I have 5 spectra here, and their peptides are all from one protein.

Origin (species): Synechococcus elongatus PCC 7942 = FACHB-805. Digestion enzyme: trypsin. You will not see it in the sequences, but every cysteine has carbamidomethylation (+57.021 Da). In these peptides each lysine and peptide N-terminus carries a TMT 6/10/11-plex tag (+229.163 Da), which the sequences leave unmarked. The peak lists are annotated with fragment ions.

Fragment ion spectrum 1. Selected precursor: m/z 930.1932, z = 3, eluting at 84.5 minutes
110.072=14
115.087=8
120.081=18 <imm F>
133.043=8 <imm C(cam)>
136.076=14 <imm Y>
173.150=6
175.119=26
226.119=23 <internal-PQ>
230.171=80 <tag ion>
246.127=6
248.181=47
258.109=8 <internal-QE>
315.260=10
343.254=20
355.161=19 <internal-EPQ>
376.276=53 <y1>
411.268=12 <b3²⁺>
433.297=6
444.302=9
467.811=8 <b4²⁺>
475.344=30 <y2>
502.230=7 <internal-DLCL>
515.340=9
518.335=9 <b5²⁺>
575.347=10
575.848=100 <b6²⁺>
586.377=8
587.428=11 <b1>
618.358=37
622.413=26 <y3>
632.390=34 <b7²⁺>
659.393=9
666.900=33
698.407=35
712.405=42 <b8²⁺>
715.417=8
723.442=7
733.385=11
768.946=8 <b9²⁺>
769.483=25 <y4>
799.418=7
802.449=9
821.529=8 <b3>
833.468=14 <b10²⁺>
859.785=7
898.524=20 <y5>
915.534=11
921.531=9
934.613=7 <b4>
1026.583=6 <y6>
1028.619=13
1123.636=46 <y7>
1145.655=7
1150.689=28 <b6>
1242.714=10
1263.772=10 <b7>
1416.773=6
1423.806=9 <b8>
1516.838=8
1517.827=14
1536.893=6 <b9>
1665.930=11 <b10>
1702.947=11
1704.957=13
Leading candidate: KYALTDLCLEPQEFFVK, 0.99

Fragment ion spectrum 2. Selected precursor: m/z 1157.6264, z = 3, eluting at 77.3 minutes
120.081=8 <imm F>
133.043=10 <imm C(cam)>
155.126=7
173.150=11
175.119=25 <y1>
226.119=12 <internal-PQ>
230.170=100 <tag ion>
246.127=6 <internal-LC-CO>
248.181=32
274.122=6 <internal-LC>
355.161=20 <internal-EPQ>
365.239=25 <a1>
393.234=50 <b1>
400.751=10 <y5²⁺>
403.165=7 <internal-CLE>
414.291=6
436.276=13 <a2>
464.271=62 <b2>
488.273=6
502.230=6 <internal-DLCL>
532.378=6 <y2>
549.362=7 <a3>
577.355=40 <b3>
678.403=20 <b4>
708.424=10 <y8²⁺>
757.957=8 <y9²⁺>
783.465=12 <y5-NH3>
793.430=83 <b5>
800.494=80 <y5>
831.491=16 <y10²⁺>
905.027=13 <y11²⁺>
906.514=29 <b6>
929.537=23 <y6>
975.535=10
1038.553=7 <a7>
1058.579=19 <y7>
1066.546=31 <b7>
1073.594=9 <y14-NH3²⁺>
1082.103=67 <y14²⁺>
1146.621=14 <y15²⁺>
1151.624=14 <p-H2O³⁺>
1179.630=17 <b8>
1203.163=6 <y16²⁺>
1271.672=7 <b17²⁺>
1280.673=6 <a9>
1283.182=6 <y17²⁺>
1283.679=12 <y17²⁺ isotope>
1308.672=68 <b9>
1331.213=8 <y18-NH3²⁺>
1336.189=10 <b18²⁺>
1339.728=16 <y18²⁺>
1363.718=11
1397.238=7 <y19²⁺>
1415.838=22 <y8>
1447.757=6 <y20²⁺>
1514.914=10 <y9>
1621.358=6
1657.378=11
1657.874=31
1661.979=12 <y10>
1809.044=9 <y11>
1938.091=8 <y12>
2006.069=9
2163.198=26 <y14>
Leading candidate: YALTDLCLEPQEFFVKEEPGNKR, 0.99

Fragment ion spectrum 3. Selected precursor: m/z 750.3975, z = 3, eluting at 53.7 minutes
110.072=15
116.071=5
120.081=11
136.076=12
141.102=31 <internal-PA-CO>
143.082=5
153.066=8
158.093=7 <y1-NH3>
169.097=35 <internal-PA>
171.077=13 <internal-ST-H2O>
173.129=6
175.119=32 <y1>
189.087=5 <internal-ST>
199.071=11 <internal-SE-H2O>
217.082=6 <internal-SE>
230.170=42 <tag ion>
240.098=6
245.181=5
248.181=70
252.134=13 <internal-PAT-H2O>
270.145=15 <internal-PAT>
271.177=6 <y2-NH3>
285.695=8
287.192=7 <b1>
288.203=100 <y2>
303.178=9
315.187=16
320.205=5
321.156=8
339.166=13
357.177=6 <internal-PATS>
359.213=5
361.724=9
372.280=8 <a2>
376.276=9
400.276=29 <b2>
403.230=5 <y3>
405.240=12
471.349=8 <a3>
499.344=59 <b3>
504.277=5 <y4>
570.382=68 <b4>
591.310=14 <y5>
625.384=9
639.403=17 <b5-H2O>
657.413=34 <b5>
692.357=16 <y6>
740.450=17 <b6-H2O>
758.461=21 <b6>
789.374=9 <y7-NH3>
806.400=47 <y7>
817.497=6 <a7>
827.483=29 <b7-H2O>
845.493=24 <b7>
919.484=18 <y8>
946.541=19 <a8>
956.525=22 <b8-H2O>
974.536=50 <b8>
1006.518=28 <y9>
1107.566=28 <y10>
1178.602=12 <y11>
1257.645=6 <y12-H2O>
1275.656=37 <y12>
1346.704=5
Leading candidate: GLVASTSEPATSINTSTDLR, 0.99

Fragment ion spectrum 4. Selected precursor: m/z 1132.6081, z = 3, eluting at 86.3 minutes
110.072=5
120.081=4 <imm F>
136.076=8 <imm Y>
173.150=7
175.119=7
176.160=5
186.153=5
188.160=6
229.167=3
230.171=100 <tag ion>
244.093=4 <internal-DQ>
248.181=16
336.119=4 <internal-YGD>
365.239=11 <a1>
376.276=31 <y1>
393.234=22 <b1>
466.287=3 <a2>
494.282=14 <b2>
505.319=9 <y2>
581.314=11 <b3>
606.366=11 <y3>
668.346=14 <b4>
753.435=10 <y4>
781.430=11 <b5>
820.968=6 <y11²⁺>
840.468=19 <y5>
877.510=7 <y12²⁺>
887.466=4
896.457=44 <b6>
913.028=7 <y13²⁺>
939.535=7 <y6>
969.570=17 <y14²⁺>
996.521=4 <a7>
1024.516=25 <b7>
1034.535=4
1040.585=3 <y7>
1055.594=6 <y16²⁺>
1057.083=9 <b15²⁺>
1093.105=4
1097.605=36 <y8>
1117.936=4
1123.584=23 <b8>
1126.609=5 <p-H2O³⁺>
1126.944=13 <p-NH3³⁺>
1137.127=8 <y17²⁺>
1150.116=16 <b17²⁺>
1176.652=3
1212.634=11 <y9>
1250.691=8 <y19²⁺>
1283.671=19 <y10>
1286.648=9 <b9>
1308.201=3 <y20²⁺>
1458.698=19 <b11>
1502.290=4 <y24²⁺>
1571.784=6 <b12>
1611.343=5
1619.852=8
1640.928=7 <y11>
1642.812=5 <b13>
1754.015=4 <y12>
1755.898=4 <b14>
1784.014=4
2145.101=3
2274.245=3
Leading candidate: YTSSLDQVYGDLALKADGTVSFTEK, 0.99

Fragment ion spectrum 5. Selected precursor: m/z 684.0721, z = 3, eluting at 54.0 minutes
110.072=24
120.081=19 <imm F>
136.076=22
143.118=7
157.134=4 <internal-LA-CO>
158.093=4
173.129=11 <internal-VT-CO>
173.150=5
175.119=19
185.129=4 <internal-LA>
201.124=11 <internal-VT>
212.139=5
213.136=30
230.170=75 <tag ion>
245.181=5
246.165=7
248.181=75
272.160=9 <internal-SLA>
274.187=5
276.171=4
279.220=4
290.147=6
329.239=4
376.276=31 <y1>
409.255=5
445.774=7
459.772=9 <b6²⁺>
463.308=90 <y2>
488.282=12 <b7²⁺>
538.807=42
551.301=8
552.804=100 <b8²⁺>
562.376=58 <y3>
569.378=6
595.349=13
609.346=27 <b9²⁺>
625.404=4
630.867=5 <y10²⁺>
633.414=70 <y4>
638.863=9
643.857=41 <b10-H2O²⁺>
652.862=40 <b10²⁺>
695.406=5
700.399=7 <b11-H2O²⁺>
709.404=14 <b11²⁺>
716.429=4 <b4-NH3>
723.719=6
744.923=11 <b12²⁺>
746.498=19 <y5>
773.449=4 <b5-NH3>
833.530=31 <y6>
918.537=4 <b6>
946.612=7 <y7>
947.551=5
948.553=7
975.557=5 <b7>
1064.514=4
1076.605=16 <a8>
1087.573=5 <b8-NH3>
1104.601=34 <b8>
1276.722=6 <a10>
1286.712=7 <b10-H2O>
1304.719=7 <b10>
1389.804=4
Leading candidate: RFVTGQGEISLAVSK, 0.99

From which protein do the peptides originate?
Photosystem II extrinsic protein O (psbO, P11472).

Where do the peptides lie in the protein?
KYALTDLCLEPQEFFVK (65-81), YALTDLCLEPQEFFVKEEPGNKR (66-88), YTSSLDQVYGDLALKADGTVSFTEK (102-126), GLVASTSEPATSINTSTDLR (152-171), RFVTGQGEISLAVSK (218-232).

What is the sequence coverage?
A total of 84 of 277 residues (30%).